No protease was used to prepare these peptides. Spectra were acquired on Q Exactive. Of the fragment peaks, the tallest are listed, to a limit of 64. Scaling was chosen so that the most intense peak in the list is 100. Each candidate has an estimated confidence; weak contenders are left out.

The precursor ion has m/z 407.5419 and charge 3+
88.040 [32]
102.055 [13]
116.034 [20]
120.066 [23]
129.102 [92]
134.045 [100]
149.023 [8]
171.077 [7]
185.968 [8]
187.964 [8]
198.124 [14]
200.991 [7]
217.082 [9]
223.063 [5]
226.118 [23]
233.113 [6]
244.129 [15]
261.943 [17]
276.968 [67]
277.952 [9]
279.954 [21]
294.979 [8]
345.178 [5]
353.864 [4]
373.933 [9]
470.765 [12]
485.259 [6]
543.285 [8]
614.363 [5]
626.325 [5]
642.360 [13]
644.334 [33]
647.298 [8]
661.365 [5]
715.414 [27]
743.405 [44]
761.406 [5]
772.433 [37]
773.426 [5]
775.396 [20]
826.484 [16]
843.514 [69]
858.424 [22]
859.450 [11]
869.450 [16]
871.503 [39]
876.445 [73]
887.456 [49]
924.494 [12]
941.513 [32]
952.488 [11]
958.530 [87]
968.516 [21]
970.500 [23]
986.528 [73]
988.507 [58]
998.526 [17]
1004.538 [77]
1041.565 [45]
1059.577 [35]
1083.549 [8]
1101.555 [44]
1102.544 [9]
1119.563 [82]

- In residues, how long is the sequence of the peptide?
  The peptide is 10 residues long.

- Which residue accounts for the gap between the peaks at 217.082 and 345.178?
  They sit 128.096 apart, and that matches lysine (K) (residue mass 128.095).

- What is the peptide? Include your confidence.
  TDKTKREEVD
Confidence in the match: 99%

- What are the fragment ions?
  imm D = 88.04; imm E = 102.06; y1-H2O = 116.03; y1 = 134.05; b2 = 217.08; y2 = 233.11; b3 = 345.18; int KREE = 543.29; y5 = 647.30; y6 = 775.40; y7-H2O = 858.42; y7 = 876.45; b8-H2O = 970.50; y8-H2O = 986.53; b8 = 988.51; y8 = 1004.54; y9-H2O = 1101.56; y9-NH3 = 1102.54; y9 = 1119.56

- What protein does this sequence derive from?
  Amelogenin, X isoform (AMELX, Q99217), residues 182 to 191.

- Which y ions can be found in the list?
  y1, y2, y5, y6, y7, y8 and y9.